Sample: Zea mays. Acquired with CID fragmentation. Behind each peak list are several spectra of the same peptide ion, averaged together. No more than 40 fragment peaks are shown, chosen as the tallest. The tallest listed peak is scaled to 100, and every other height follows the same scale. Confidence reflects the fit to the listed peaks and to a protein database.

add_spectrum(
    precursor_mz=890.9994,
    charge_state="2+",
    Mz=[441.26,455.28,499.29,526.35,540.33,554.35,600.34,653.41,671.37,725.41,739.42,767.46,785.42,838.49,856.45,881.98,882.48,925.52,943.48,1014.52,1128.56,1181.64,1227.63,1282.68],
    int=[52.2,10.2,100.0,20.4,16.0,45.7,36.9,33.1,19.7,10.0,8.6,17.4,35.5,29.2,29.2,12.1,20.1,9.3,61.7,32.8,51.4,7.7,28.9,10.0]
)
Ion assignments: 499.29 = y5, 600.34 = y6, 671.37 = y7, 785.42 = y8, 856.45 = y9, 943.48 = y10, 1014.52 = y11, 1128.56 = y12, 1227.63 = y13, 441.26 = b4, 554.35 = b5, 653.41 = b6, 767.46 = b7, 838.49 = b8, 925.52 = b9, 1181.64 = b12, 1282.68 = b13, 526.35 = a5, 881.98 = parent-18^2, 882.48 = parent-17^2, 455.28 = int LLDI
Best match: VLLDIVNASANATPGLGR [0.99]
Molecular formula: C77H133N23O25
Theoretical neutral mass: 1779.9843 Da
Intensity explained: 95%
Residues the ladder does not order: V1-D4, P14-R18